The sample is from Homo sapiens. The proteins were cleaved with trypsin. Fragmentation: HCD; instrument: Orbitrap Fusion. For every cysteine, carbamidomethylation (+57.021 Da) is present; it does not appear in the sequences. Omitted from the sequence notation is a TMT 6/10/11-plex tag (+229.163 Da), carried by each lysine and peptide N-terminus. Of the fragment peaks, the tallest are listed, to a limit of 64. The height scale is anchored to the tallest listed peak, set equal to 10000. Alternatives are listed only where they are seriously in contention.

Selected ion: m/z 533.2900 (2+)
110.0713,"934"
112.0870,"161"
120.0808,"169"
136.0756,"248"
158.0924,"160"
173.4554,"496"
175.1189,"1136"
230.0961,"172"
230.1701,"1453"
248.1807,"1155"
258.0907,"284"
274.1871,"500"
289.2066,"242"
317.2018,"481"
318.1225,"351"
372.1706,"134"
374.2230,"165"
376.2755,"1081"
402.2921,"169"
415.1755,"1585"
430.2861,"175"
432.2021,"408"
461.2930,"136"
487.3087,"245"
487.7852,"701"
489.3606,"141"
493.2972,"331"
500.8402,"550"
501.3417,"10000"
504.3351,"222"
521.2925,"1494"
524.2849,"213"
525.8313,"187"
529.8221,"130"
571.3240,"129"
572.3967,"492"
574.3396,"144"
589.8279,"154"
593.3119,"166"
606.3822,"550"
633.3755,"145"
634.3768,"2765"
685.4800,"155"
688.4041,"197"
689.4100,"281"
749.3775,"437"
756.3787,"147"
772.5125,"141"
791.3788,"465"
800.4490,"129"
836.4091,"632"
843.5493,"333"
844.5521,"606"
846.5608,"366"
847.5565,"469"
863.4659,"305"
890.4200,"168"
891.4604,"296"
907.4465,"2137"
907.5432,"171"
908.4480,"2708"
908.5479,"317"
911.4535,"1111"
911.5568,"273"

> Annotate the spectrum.
112.0870 = imm R-NH3; 120.0808 = imm F; 158.0924 = y1-NH3+; 175.1189 = y1+; 230.1701 = tag ion; 289.2066 = a1+; 317.2018 = b1+; 318.1225 = y2-NH3+; 374.2230 = b2+; 415.1755 = y3-NH3+; 432.2021 = y3+; 493.2972 = a3+; 521.2925 = b3+; 524.2849 = prec-H2O++; 606.3822 = a4+; 634.3768 = b4+; 749.3775 = y6+; 863.4659 = a6+; 891.4604 = b6+

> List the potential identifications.
SGFLPCR (firm)

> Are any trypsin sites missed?
No missed sites.